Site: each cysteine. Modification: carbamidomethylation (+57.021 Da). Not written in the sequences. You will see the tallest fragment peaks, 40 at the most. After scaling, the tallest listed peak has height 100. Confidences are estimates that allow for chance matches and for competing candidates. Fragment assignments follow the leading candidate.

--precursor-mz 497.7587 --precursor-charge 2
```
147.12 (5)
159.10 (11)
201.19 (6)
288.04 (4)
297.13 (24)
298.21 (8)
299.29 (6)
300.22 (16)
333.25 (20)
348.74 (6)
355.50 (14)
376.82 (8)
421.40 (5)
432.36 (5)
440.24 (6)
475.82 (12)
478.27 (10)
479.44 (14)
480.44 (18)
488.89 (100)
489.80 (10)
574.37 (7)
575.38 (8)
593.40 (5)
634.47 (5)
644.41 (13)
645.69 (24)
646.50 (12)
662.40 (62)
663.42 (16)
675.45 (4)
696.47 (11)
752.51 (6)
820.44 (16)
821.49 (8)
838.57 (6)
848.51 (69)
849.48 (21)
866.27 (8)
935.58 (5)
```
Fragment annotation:
| m/z | ion |
|---|---|
| 147.12 | y1 +K |
| 333.25 | y2 +W |
| 574.37 | y5 +GPS |
| 675.45 | y6 +T |
| 838.57 | y7 +Y |
| 421.40 | b3 +RYT |
| 478.27 | b4 +G |
| 575.38 | b5 +P |
| 662.40 | b6 +S |
| 848.51 | b7 +W |
| 644.41 | b6-H2O |
| 634.47 | a6 |
| 820.44 | y7-H2O or a7 |
| 488.89 | precursor-H2O(2+) |
| 159.10 | W immonium |
| 663.42 | b6 isotope |
| 849.48 | b7 isotope |
Rank 1: RYTGPSWK
Chance of being right: 99%
PTMs: none
Formula: C46H67N13O12
Precursor mass error: -0.4 ppm
Bonds covered: 7 of 7
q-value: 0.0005
Taxon: Bacillus subtilis
Measured neutral mass: 993.503 Da
Peptide ends: one end was not made by the enzyme

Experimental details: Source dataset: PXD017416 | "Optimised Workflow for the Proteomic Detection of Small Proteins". The sample was sourced from Bacillus subtilis subsp. subtilis str. 168. The sample: strain: 168 trp+; material: cells; extract: trypsin digest; method: LTQ Orbitrap Elite, CID. Digestion: trypsin. Fragmented by CID. Expect fragment mass errors of up to 0.5 m/z.